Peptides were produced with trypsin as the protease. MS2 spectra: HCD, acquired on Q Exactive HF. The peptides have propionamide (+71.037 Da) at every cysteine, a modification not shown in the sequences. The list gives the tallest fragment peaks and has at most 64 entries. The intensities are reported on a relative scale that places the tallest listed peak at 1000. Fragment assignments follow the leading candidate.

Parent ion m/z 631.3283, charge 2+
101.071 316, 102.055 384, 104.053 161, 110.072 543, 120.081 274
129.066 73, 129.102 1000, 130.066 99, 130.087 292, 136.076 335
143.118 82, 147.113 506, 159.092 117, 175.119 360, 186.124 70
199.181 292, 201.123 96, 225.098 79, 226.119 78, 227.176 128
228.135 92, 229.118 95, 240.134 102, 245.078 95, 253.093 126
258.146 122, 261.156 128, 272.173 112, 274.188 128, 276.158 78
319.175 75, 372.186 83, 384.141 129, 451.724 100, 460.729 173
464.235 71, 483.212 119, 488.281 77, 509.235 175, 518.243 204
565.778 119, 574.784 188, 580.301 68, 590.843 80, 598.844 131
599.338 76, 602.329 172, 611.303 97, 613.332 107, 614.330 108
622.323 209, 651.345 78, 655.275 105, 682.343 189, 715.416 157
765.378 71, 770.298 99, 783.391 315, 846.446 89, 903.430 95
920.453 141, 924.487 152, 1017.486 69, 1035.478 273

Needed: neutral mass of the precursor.
1260.642 Da, from (m/z − 1.00728) × 2.

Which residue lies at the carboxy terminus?
Lysine (K)

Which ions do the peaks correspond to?
147.113: y1 +K
276.158: y2 +E
464.235: y4 +ST
611.303: y5 +F
682.343: y6 +A
783.391: y7 +T
920.453: y8 +H
460.729: y8 2+
1035.478: y9 +D
518.243: y9 2+
574.784: y10 2+ +L
227.176: b2 +IL
651.345: b6
129.102: y1-H2O
130.087: y1-NH3
258.146: y2-H2O
765.378: y7-H2O
903.430: y8-NH3
451.724: y8-H2O 2+
509.235: y9-H2O 2+
565.778: y10-H2O 2+
199.181: a2
622.323: precursor-H2O 2+
201.123: internal LD-CO
225.098: internal DH-CO
229.118: internal LD
253.093: internal DH
102.055: immonium E
110.072: immonium H
120.081: immonium F

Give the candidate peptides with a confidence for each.
ILDHTAFSTEK
Assignment confidence: firm

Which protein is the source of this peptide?
Zinc finger protein 639 (ZNF639, Q9UID6), residues 93 to 103.

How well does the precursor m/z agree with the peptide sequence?
Since the calculated m/z is 631.3248, the error works out to +5.6 ppm.